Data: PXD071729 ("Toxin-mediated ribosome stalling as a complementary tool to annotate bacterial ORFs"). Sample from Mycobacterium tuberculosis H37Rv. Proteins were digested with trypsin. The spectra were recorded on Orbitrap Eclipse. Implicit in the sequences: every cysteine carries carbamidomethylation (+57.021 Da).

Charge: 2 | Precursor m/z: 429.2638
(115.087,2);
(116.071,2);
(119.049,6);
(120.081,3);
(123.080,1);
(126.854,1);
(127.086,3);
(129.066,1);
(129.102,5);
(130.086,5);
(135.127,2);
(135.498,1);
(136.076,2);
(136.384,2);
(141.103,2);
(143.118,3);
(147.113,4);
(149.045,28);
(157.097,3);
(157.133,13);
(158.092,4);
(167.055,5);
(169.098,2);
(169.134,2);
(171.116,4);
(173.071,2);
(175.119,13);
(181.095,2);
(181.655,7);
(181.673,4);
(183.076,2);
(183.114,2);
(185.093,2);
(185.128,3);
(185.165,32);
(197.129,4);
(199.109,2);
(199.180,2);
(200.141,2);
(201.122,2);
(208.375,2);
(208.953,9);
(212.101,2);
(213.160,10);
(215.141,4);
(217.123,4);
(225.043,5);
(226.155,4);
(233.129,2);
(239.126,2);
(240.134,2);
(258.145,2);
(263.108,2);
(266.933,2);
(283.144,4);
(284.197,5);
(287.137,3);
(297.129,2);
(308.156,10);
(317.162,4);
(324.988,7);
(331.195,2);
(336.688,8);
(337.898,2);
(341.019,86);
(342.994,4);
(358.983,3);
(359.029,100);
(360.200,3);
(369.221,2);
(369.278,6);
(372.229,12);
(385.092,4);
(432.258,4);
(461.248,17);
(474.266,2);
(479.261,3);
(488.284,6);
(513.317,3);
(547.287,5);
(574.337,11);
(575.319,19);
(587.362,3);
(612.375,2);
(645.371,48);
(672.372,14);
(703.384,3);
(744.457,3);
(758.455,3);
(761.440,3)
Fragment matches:
mz,ion
175.119,y1
360.200,y4
461.248,y5
574.337,y6
645.371,y7
758.455,y8
213.160,b2
284.197,b3
612.375,b7
158.092,y1-NH3
185.165,a2
287.137,internal-TGGA
Best match: VIAITGGAR
Reliability: 99%
Chemical formula: C37H68N12O11 | Theoretical neutral mass: 856.5131 Da | Precursor error: -0.0 ppm | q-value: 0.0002 | Source protein: Probable short-chain type dehydrogenase (Rv1865c, P95150) | Neutral mass: 856.513 Da | Residues whose order the peaks leave open: none